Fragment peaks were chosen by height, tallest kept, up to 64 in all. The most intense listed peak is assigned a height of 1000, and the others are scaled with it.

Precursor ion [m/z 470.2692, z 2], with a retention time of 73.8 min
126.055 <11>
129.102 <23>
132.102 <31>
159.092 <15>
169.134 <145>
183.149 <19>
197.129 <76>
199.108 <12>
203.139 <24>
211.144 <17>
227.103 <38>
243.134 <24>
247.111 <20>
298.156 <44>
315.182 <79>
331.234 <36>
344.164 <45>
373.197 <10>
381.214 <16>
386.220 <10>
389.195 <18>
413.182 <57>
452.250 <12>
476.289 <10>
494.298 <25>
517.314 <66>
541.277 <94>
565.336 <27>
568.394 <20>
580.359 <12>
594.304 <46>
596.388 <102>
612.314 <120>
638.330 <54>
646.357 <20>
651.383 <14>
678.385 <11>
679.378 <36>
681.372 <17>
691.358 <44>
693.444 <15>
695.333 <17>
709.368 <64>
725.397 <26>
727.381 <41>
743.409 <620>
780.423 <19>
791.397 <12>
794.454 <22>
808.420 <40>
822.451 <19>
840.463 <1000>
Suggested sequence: VPPEWKAL
Confidence: very high
Modifications: none; Molecular formula: C46H70N10O11; Theoretical neutral mass: 938.5226 Da; Precursor mass error: +1.4 ppm; Backbone bonds with an ion: 7 of 7; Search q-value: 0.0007; Order not fixed by the main ion series: none
Ion assignments:
132.102  y1
159.092  immonium W
169.134  a2
197.129  b2
199.108  internal PE-28
203.139  y2
227.103  internal PE
315.182  internal WK
331.234  y3
386.220  internal WKA
413.182  internal PEW
517.314  y4
541.277  internal PEWK
612.314  internal PEWKA
638.330  internal PPEWK
646.357  y5
709.368  internal PPEWKA
725.397  y6-18
743.409  y6
822.451  y7-18
840.463  y7

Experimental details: Species of origin: Homo sapiens. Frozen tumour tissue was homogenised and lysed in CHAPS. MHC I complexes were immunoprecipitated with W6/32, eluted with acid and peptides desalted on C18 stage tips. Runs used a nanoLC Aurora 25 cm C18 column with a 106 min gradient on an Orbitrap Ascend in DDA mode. Sample conditions: material: primary tumor tissue (colon); clinical group: colorectal adenocarcinoma; extract: HLA class I peptides (W6/32 immunoprecipitation). Protease: none. For these measurements the instrument was Orbitrap Ascend.